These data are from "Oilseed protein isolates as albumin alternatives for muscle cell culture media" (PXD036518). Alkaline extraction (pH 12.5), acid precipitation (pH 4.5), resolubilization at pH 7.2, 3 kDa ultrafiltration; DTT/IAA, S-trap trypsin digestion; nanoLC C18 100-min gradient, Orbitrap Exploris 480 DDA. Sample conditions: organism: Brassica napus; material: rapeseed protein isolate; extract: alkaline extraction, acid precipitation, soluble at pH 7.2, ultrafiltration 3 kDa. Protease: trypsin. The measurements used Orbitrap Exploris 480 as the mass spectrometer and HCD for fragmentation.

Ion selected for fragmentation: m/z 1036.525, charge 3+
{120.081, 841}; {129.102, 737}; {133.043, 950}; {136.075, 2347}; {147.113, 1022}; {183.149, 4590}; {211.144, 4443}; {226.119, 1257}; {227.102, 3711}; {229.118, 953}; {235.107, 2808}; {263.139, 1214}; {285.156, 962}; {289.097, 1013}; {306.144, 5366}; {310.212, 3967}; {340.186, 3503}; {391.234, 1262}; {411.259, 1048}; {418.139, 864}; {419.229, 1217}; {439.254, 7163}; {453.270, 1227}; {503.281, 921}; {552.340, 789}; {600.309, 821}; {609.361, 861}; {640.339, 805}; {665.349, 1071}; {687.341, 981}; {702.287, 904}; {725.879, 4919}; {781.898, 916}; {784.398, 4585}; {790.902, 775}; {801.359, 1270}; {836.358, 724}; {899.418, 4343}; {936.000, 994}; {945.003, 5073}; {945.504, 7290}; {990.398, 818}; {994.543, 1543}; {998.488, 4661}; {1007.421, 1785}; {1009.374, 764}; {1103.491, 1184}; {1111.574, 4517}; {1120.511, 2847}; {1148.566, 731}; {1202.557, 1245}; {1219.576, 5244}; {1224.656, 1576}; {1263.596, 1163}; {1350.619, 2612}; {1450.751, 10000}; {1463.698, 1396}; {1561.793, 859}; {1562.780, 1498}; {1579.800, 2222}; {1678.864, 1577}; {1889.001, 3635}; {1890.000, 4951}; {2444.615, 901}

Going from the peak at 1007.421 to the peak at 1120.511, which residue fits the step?
The two peaks differ by 113.090; this matches leucine or isoleucine (L/I), residue mass 113.084.

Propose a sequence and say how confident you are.
YAAIC(+57.02)QENGLVPIVEPEILVDGSHDIQK - 99%

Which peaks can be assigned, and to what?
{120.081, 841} n/a; {129.102, 737} y1-H2O; {133.043, 950} imm(C(cam)); {136.075, 2347} imm(Y); {147.113, 1022} y1; {183.149, 4590} int(PI-CO); {211.144, 4443} int(PI); {226.119, 1257} n/a; {227.102, 3711} int(EP); {229.118, 953} int(VE); {235.107, 2808} b2; {263.139, 1214} n/a; {285.156, 962} int(NGL); {289.097, 1013} int(C(+57.02)Q); {306.144, 5366} b3; {310.212, 3967} int(LVP); {340.186, 3503} int(PEI); {391.234, 1262} a4; {411.259, 1048} n/a; {418.139, 864} int(C(+57.02)QE); {419.229, 1217} b4; {439.254, 7163} int(PIVE); {453.270, 1227} int(PEIL); {503.281, 921} y4; {552.340, 789} int(PEILV); {600.309, 821} n/a; {609.361, 861} n/a; {640.339, 805} y5; {665.349, 1071} int(PIVEPE); {687.341, 981} n/a; {702.287, 904} n/a; {725.879, 4919} y13 2+; {781.898, 916} n/a; {784.398, 4585} y7; {790.902, 775} n/a; {801.359, 1270} n/a; {836.358, 724} b7; {899.418, 4343} y8; {936.000, 994} y17-H2O 2+; {945.003, 5073} y17 2+; {945.504, 7290} y17 2+ 13C; {990.398, 818} b9-NH3; {994.543, 1543} y18 2+; {998.488, 4661} y9; {1007.421, 1785} b9; {1009.374, 764} n/a; {1103.491, 1184} b10-NH3; {1111.574, 4517} y10; {1120.511, 2847} b10; {1148.566, 731} n/a; {1202.557, 1245} b11-NH3; {1219.576, 5244} b11; {1224.656, 1576} y11; {1263.596, 1163} n/a; {1350.619, 2612} n/a; {1450.751, 10000} y13; {1463.698, 1396} n/a; {1561.793, 859} y14-H2O; {1562.780, 1498} y14-NH3; {1579.800, 2222} y14; {1678.864, 1577} y15; {1889.001, 3635} y17; {1890.000, 4951} y17 13C; {2444.615, 901} n/a

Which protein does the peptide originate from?
Fructose-bisphosphate aldolase (DARMORV10_C04P65410.1, A0A816JQN5, Brassica napus), residues 1091 to 1118; it is shared, with other genes numbering 4.

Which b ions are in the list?
b2, b3, b4, b7, b9, b10 and b11.

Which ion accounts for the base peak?
m/z 1450.751 is identified as y13, representing the last 13 residues (PEILVDGSHDIQK), charge 1+.

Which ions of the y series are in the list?
y1, y4, y5, y7, y8, y9, y10, y11, y13, y14, y15, y17 and y18.